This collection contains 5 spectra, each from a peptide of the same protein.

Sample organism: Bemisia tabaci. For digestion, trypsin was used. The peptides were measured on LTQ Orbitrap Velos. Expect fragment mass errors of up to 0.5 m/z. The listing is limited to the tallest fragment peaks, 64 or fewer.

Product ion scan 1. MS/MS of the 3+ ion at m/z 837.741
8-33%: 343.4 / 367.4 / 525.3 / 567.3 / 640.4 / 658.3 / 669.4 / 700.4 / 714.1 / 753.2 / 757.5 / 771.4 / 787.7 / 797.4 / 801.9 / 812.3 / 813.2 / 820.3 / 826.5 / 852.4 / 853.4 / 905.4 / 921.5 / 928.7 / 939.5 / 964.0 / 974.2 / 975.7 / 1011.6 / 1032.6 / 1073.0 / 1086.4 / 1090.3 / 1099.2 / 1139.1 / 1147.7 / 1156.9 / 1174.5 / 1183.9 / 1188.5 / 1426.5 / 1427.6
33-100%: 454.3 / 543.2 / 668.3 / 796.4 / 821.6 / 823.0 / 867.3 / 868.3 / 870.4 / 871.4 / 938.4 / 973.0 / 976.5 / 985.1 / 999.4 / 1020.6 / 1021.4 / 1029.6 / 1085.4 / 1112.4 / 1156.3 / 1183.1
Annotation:
y4 454.3
b5 543.2
y5 567.3
b6 658.3
y6 668.3
y6 13C 669.4
y13++ 700.4
b13++ 714.1
b7 771.4
b14++ 787.7
y7 796.4
y7 13C 797.4
y15-H2O++ 812.3
y15++ 821.6
b15++ 823.0
b8-H2O 852.4
y8 867.3
y8 13C 868.3
b8 870.4
b8 13C 871.4
y9-NH3 921.5
y9 938.4
y9 13C 939.5
b18-H2O++ 964.0
b18++ 973.0
y18++ 985.1
b9 999.4
b19-H2O++ 1020.6
b19++ 1029.6
y19-H2O++ 1032.6
b20++ 1073.0
y10 1085.4
y10 13C 1086.4
y20++ 1099.2
b10 1112.4
y21++ 1156.3
b22++ 1183.1
Sequence: SLNDIDLVEINEAFAAQTLSC[Methylthio]AK
ID confidence: 99%
Lower-ranked matches: none

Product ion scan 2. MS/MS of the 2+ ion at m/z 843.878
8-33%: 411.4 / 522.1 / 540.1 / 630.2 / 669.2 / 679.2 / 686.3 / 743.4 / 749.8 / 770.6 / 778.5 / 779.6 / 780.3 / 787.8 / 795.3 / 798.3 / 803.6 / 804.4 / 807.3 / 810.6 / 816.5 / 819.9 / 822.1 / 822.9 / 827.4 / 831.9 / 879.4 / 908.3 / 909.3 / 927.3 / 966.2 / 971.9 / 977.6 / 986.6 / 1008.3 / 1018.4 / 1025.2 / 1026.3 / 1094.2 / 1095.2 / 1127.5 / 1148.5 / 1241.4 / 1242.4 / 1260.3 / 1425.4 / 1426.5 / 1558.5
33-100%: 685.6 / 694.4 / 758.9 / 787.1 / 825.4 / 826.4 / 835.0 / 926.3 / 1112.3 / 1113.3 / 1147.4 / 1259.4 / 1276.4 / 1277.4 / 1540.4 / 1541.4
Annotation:
y4-H2O 522.1
y4 540.1
y5 669.2
y11++ 694.4
y12++ 758.9
y13++ 787.1
y6 825.4
prec-H2O++ 835.0
y7-H2O 908.3
y7-H2O 13C 909.3
y7 926.3
y7 13C 927.3
y8-NH3 1008.3
b9 1018.4
y8 1025.2
y8 13C 1026.3
y9-H2O 1094.2
y9-H2O 13C 1095.2
y9 1112.3
y9 13C 1113.3
b10 1147.4
b10 13C 1148.5
y10-H2O 1241.4
y10-H2O 13C 1242.4
y10 1259.4
y10 13C 1260.3
b11 1276.4
b11 13C 1277.4
b12 1425.4
b12 13C 1426.5
b13 1540.4
b13 13C 1541.4
Sequence: LGEQFSVTREEC[Methylthio]DK
ID confidence: 99%
Lower-ranked matches: none

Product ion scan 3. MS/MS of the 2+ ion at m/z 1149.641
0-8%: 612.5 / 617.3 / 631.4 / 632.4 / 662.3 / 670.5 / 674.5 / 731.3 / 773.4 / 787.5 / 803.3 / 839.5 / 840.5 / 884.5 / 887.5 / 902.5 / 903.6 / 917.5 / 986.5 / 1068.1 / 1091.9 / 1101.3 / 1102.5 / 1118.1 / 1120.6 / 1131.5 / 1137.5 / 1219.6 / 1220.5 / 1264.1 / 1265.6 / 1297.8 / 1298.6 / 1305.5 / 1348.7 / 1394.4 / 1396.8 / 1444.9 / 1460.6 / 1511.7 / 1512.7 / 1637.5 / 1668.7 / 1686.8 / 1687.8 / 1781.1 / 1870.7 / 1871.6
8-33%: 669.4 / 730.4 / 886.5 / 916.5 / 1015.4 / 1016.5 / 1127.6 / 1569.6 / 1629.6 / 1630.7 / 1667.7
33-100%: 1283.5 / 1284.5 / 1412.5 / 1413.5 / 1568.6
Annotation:
b6 631.4
y7 669.4
y7 13C 670.5
b7 730.4
b7 13C 731.3
y9 839.5
y9 13C 840.5
b9 886.5
b9 13C 887.5
y10 986.5
b10 1015.4
b10 13C 1016.5
y13-H2O 1265.6
y13 1283.5
y13 13C 1284.5
y14-H2O 1394.4
y14 1412.5
y14 13C 1413.5
y15 1511.7
y16 1568.6
y16 13C 1569.6
b16 1629.6
b16 13C 1630.7
y17 1667.7
b17 1686.8
b19 1870.7
b19 13C 1871.6
Sequence: LVAYAIVGVEPSIM[Oxidation]GIGPSPAIK
ID confidence: 99%
Lower-ranked matches: none

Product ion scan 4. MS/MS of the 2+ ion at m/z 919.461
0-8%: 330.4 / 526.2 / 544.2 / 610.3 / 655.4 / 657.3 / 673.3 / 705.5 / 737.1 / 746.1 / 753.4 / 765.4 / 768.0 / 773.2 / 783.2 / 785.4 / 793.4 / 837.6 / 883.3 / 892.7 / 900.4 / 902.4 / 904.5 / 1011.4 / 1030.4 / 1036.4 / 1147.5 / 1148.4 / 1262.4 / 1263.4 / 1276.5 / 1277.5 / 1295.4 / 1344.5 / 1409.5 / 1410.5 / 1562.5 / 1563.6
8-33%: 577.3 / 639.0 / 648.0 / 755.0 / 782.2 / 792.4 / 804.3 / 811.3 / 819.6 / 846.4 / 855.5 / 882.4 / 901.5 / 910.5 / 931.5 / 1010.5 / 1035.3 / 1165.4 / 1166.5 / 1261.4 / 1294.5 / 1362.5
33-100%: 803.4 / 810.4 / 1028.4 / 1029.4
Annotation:
b5-H2O 526.2
b5 544.2
y5 577.3
y11++ 648.0
b6 673.3
y13++ 755.0
a7 782.2
y7-H2O 785.4
b7-H2O 792.4
b7-H2O 13C 793.4
y7 803.4
y7 13C 804.3
b7 810.4
b7 13C 811.3
y14++ 819.6
b15++ 846.4
prec-H2O++ 910.5
y8 931.5
y9-H2O 1010.5
y9 1028.4
y9 13C 1029.4
b9 1035.3
b9 13C 1036.4
y10-H2O 1147.5
y10 1165.4
y10 13C 1166.5
b11 1261.4
b11 13C 1262.4
y11-H2O 1276.5
y11 1294.5
y11 13C 1295.4
b12-H2O 1344.5
b12 1362.5
y12 1409.5
y12 13C 1410.5
b14 1562.5
b14 13C 1563.6
Sequence: SIEVDEHPKPETSLEK
ID confidence: 99%
Lower-ranked matches: none

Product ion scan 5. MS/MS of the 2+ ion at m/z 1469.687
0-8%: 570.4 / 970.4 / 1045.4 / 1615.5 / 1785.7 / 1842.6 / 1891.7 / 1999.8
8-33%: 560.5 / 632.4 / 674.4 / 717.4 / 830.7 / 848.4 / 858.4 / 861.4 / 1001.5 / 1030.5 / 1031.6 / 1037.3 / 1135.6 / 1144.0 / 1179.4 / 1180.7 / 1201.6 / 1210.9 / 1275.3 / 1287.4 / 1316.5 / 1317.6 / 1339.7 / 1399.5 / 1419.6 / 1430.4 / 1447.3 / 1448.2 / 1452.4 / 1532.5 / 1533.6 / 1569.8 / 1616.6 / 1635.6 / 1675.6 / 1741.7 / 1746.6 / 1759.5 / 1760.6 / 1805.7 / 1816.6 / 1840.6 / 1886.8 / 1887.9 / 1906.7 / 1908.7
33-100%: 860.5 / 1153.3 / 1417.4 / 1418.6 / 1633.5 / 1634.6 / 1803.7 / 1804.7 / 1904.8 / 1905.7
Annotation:
y6 632.4
b7 848.4
y8 860.5
y8 13C 861.4
y10 1030.5
y10 13C 1031.6
y21-H2O++ 1144.0
y21++ 1153.3
y11 1179.4
y22-H2O++ 1201.6
y22++ 1210.9
y23++ 1275.3
b11-H2O 1287.4
y12 1316.5
y12 13C 1317.6
y13-H2O 1399.5
y13 1417.4
y13 13C 1418.6
y14 1532.5
y14 13C 1533.6
y15-H2O 1615.5
y15-NH3 1616.6
y15 1633.5
y15 13C 1634.6
b15-H2O 1741.7
y16 1746.6
b15 1759.5
b15 13C 1760.6
y17-H2O 1785.7
y17 1803.7
y17 13C 1804.7
y18-H2O 1886.8
y18-H2O 13C 1887.9
b16-NH3 1891.7
y18 1904.8
y18 13C 1905.7
b16 1908.7
Sequence: IEFEDTLWTGLTDTHC[Methylthio]GLPMALTAEK
ID confidence: 99%
Lower-ranked matches: none

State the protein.
3-ketoacyl-CoA thiolase, mitochondrial (BEMITA_LOCUS1918, A0A9P0A1J3).

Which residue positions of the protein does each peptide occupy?
IEFEDTLWTGLTDTHCGLPMALTAEK (144-169), LGEQFSVTREECDK (170-183), SIEVDEHPKPETSLEK (218-233), LVAYAIVGVEPSIMGIGPSPAIK (281-303), SLNDIDLVEINEAFAAQTLSCAK (312-334).

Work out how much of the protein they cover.
They cover 26% of the protein, 102 of its 399 residues.